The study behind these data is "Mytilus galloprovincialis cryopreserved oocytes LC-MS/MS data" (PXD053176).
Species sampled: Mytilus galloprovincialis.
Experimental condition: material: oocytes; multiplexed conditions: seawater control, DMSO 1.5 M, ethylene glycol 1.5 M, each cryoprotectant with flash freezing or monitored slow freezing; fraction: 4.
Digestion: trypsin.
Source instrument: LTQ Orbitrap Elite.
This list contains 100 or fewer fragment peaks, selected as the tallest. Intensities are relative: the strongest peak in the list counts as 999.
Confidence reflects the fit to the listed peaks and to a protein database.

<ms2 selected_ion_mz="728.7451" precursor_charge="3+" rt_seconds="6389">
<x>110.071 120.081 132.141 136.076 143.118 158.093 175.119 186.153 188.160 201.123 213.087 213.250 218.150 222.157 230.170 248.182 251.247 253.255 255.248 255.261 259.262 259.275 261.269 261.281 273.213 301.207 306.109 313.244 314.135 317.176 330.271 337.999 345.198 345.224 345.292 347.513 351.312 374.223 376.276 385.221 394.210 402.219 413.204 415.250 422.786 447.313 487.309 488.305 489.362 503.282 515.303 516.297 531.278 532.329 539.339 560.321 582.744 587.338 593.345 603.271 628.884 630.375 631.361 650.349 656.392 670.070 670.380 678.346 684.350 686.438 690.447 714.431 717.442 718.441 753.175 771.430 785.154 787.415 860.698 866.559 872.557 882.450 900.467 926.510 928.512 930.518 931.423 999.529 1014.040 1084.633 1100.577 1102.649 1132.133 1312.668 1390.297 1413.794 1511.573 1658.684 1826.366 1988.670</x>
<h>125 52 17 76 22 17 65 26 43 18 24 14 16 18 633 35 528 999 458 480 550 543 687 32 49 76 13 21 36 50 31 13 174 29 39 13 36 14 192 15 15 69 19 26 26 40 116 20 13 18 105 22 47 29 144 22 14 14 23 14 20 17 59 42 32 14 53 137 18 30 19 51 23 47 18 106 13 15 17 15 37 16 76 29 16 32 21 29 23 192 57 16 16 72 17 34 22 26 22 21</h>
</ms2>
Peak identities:
* 230.17 = whole tag
* 376.28 = y(1)
* 1084.63 = b(6)
* 345.20 = b(1)
* 539.34 = y(2)
* 487.31 = a(3)
* 771.43 = y(4)
* 515.30 = b(3)
* 900.47 = y(5)
* 136.08 = imm(Y)
* 1312.67 = y(9)
* 402.22 = b(2)
* 1100.58 = y(7)
* 670.38 = y(3)
* 872.56 = b(4)
* 1413.79 = b(9)
* 999.53 = y(6)
* 593.35 = b(7)^2
* 882.45 = y(5)-H2O
* 374.22 = a(2)
Call: [+229.1629]-N[+0.9840]GIK[+229.1629]PDTVETMYK[+229.1629]
Conf.: 99%
Molecular formula: C89[13C]12H165N18[15N]3O29S
Precursor mass error: +0.8 ppm
Matched intensity: 26%
Backbone bonds with an ion: 11 of 12
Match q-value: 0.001
Protein match: Large ribosomal subunit protein uL18 (MGAL_10B016514, A0A8B6GGC2)
Organism: Mytilus galloprovincialis
Observed mass: 2183.213 Da
Order not shown by the fragments: P5-D6